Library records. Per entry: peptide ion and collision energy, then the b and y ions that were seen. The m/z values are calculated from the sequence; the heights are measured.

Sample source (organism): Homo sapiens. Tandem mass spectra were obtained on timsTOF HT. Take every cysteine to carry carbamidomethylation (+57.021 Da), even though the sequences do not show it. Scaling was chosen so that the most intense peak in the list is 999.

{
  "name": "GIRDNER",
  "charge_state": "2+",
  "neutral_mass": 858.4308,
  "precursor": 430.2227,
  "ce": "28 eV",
  "mz": [556.284, 533.231, 442.241, 418.204, 685.326, 689.333, 304.162, 327.214],
  "int": [999, 768, 694, 620, 435, 389, 379, 370],
  "annotation": ["b5", "y4", "b4", "y3", "b6", "y5", "y2", "b3"]
}

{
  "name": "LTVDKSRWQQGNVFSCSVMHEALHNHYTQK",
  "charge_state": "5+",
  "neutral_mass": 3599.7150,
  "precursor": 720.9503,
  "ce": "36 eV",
  "mz": [707.365, 971.438, 464.225, 756.900, 754.857, 689.337, 873.950, 830.434, 676.341, 847.907, 804.391, 539.282, 997.481, 790.384, 1094.507, 520.767, 927.922, 1111.564, 395.696, 621.833, 275.171, 650.344, 1047.015, 1044.973, 1151.528, 1112.536, 1114.600, 376.219, 556.286],
  "int": [999, 735, 650, 645, 565, 514, 504, 457, 434, 382, 372, 344, 330, 316, 297, 288, 288, 259, 254, 221, 207, 207, 203, 174, 165, 155, 151, 141, 141],
  "annotation": ["b12^2", "y16^2", "y7^2", "b13^2", "y12^2", "y11^2", "b15^2", "b14^2", "y5", "y14^2", "y13^2", "y4", "b17^2", "y6", "y18^2", "y8^2", "y15^2", "y9", "y6^2", "b10^2", "y2", "b11^2", "b18^2", "y17^2", "y19^2", "b19^2", "b9", "y3", "y9^2"]
}

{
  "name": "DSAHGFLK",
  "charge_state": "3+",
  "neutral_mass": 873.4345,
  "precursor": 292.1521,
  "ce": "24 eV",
  "mz": [380.211, 301.176, 464.287, 260.197, 601.346, 336.695, 407.265],
  "int": [999, 595, 482, 425, 326, 312, 205],
  "annotation": ["y7^2", "y5^2", "y4", "y2", "y5", "y6^2", "y3"]
}

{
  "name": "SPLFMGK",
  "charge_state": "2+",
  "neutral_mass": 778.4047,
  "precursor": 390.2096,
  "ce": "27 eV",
  "mz": [482.243, 335.175, 595.327, 692.380, 445.245, 576.285, 633.307],
  "int": [999, 336, 336, 199, 193, 162, 101],
  "annotation": ["y4", "y3", "y5", "y6", "b4", "b5", "b6"]
}